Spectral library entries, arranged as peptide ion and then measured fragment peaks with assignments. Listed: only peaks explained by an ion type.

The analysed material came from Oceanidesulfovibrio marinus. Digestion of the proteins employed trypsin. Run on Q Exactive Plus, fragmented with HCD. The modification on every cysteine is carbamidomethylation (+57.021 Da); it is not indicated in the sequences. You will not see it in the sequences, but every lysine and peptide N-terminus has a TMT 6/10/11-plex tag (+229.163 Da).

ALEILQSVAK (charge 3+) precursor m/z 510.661
447.312 : 1000 "y2", 656.418 : 812 "b4", 543.334 : 508 "b3", 376.275 : 445 "y1", 633.413 : 336 "y4", 769.502 : 324 "b5", 546.380 : 175 "y3", 230.170 : 152 "tag ion"
101.071 : 135 "immonium Q", 159.113 : 97 "SV-CO internal", 966.583 : 90 "b7-H2O", 242.150 : 89 "LQ internal", 187.108 : 78 "SV internal", 761.471 : 69 "y5", 744.447 : 66 "y5-NH3", 372.234 : 65 "y5-H2O^2+"
414.291 : 48 "b2", 628.424 : 47 "a4"
Reliability: high, 99%

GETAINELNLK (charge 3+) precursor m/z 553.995
588.319 : 1000 "b4", 376.275 : 977 "y1", 603.402 : 839 "y3", 701.402 : 545 "b5", 489.359 : 471 "y2", 944.488 : 342 "b7", 230.170 : 336 "tag ion", 244.093 : 305 "NE internal"
815.446 : 272 "b6", 228.134 : 197 "IN internal", 226.082 : 187 "NE-H2O internal", 102.055 : 184 "immonium E", 586.376 : 181 "y3-NH3", 716.487 : 166 "y4", 517.281 : 147 "b3", 560.324 : 95 "a4"
216.098 : 90 "NE-CO internal", 673.406 : 82 "a5", 200.139 : 76 "IN-CO internal", 570.305 : 73 "b4-H2O", 699.461 : 71 "y4-NH3", 357.175 : 66 "INE internal"
Reliability: high, 99%

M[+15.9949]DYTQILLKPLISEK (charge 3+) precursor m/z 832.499
811.165 : 1000 "p-CH4SO^3+", 915.571 : 198 "y6", 230.170 : 169 "tag ion", 790.960 : 159 "b9^2+", 376.275 : 94 "y1", 136.076 : 52 "immonium Y", 636.918 : 48 "y7^2+", 592.350 : 48 "y3"
428.233 : 36 "b2-CH4SO", 1002.629 : 34 "y13^2+", 492.232 : 30 "b2", 693.460 : 29 "y8^2+", 750.003 : 28 "y9^2+", 705.436 : 27 "y4"
Reliability: high, 99%